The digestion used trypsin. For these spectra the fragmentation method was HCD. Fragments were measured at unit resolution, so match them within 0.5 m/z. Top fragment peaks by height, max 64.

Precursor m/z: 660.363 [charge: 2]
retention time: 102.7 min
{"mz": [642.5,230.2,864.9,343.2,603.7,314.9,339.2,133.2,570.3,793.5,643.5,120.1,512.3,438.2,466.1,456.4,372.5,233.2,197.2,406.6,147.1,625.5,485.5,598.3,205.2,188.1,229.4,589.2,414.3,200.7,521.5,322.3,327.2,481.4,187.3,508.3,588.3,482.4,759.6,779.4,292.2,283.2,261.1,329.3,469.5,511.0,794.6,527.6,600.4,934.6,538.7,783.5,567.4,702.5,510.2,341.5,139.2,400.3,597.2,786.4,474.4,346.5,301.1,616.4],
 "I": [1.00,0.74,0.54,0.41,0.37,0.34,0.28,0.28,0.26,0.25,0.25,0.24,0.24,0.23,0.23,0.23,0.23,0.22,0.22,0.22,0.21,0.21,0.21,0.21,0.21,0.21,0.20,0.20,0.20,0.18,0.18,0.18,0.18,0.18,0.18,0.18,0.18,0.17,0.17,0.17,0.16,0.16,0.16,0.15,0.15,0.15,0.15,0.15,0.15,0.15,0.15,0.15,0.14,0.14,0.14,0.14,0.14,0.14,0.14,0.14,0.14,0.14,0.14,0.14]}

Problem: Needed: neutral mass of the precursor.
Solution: By the relation M = (m/z − 1.00728) × 2, M is 1318.711 Da.

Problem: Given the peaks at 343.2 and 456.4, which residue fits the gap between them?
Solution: A gap of 113.2 fits leucine or isoleucine (L/I), residue mass 113.1.

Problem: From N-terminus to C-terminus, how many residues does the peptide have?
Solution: Length: 11 residues.

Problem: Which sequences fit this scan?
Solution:
1. DNLLAILEYQK: 0.98

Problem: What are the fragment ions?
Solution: 147.1 = y1 | 230.2 = b2 | 343.2 = b3 | 438.2 = y3 or b4-H2O | 456.4 = b4 | 567.4 = y4 | 793.5 = y6 | 794.6 = y6 isotope

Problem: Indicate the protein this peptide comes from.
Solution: ABC transporter, ATP-binding protein (DR_2134, Q9RSJ0), residues 114 to 124.

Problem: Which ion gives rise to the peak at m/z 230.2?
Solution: The m/z 230.2 peak is b2, meaning the first 2 residues (DN), charge 1+.